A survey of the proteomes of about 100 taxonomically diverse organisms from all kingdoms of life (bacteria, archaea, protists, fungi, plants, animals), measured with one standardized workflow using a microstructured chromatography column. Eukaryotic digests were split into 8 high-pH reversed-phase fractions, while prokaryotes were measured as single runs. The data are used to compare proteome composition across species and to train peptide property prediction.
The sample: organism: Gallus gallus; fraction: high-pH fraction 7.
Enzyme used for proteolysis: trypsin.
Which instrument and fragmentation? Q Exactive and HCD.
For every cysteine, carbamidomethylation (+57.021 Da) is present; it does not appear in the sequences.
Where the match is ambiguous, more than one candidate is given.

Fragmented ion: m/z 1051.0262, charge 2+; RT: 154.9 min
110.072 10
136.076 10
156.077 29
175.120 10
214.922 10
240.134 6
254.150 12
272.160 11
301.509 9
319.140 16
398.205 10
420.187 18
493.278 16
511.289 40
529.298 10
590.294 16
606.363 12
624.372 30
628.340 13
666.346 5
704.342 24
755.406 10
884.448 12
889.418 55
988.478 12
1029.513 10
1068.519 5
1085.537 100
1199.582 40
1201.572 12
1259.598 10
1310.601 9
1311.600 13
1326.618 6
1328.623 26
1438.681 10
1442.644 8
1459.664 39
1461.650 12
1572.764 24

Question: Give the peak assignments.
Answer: 156.077 y1, 319.140 y2, 420.187 y3, 590.294 y5, 704.342 y6, 889.418 y8, 988.478 y9, 1085.537 y10, 1199.582 y11, 1328.623 y12, 1459.664 y13, 529.298 b6, 1068.519 y10-NH3, 1311.600 y12-NH3, 1442.644 y13-NH3, 240.134 b3-H2O, 398.205 b5-H2O, 511.289 b6-H2O, 624.372 b7-H2O, 755.406 b8-H2O, 884.448 b9-H2O, 254.150 internal-PVG, 272.160 internal-GTL, 110.072 imm(H), 136.076 imm(Y)

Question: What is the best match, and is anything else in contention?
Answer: GTVGTLLMENPVGQNGLTYH [secure, 99%]

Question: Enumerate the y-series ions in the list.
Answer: y1, y2, y3, y5, y6, y8, y9, y10, y11, y12 and y13.